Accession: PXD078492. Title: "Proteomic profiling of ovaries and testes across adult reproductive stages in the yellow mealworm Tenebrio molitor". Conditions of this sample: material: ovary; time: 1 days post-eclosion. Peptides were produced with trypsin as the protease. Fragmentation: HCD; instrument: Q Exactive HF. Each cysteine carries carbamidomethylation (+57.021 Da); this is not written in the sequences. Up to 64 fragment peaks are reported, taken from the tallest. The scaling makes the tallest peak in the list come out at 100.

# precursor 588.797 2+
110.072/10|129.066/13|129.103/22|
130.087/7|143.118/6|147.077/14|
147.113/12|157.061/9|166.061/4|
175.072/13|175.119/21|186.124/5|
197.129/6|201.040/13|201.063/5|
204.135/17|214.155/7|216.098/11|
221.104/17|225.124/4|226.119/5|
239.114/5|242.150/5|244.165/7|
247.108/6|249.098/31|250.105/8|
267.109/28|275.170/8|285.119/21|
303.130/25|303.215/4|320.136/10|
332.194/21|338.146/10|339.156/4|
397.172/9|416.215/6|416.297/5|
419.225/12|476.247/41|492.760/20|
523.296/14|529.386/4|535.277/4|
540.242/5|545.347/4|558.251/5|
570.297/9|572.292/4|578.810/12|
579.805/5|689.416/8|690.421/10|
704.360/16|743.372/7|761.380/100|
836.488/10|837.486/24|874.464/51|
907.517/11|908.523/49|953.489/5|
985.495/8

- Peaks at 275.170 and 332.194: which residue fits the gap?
  The distance between the peaks is 57.024, which fits the residue mass of glycine (G), 57.021.

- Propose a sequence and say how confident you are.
  SSQLGDLGSGAGK
Probability correct: 0.99

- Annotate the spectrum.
  129.066,int. GA
129.103,y1-H2O
130.087,y1-NH3
147.077,a2
147.113,y1
157.061,b2-H2O
175.072,b2
186.124,y2-H2O
204.135,y2
214.155,int. QL-CO
216.098,int. SQ
242.150,int. QL
275.170,y3
285.119,b3-H2O
303.130,b3
332.194,y4
416.215,b4
419.225,y5
476.247,y6
492.760,y11-H2O²⁺
704.360,y8
743.372,y9-H2O
761.380,y9
874.464,y10
985.495,y11-NH3
Probable second peptide in the scan: EHAFCILKR (2+, m/z 587.31): y1 175.119, b2 267.109, y2 303.215, b3 338.146, y3 416.297, y4 529.386, y5 689.416, y6 836.488, y7 907.517